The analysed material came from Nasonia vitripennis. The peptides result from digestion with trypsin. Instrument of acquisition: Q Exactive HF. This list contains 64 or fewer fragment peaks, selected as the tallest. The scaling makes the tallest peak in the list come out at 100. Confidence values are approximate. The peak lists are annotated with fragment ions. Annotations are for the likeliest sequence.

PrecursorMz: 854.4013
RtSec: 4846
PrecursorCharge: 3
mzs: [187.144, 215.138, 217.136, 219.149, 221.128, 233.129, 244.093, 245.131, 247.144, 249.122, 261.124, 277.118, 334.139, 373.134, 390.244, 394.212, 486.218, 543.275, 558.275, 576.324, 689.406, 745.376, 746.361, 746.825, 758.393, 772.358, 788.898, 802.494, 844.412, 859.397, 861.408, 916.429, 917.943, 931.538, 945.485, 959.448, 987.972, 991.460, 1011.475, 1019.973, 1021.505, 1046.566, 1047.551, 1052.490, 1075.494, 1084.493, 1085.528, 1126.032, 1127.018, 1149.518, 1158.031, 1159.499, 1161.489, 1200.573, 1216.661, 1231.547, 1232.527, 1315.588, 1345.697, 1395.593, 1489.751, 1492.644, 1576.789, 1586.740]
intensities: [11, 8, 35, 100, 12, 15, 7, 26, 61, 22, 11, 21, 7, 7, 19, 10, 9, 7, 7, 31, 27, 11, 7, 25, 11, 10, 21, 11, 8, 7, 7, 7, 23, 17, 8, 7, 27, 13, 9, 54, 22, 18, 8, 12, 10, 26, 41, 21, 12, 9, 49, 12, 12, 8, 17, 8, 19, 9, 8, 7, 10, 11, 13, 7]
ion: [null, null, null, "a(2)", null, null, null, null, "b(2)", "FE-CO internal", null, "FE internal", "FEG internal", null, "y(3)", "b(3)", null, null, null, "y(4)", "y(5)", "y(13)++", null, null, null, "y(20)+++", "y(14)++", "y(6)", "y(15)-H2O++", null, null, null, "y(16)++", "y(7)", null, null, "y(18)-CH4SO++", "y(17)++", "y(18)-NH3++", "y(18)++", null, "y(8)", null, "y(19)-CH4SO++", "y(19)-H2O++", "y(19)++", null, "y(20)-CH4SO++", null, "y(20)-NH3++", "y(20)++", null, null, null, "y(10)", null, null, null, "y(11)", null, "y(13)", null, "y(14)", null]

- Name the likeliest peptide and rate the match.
  FVFEGM(+15.99)EESGSEGLDELLWSRK (0.99)